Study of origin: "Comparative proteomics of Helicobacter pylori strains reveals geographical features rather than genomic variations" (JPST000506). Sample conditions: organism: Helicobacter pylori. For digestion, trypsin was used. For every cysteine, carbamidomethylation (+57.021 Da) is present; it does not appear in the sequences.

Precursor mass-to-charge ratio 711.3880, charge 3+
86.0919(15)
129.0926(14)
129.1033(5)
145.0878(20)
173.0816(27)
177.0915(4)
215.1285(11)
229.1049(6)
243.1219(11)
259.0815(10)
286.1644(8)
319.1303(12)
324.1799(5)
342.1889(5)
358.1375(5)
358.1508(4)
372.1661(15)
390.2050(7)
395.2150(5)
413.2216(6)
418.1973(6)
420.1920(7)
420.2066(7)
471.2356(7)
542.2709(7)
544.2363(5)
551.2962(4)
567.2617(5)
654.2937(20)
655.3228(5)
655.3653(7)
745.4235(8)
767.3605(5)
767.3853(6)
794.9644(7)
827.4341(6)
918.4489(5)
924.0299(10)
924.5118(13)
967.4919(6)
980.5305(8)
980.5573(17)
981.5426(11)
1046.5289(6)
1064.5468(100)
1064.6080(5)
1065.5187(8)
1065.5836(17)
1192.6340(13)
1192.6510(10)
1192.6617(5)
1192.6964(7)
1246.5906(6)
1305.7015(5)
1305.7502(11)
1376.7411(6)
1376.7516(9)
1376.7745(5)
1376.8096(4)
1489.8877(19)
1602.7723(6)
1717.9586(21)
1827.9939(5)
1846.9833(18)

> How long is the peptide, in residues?
Residues: 20.

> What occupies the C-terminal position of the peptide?
Residue: lysine (K).

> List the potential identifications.
TALEEVLALKPSLLSFSADK
How sure: confident, 99%

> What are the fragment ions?
y10	1064.5468
y16	1717.9586
y6	654.2937
y14	1489.8877
y17	1846.9833
y18²⁺	980.5573
y12	1305.7502
y17²⁺	924.0299
y14²⁺	745.4235
y4	420.2066
y15²⁺	794.9644
y7	767.3853
b8	827.4341
y10-H2O	1046.5289
y9	967.4919
y11	1192.6617
y13	1376.7745

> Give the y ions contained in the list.
y4, y6, y7, y9, y10, y11, y12, y13, y14, y15, y16, y17 and y18.

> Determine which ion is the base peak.
The signal at m/z 1064.5468 is annotated y10: the last 10 residues (PSLLSFSADK), charge 1+.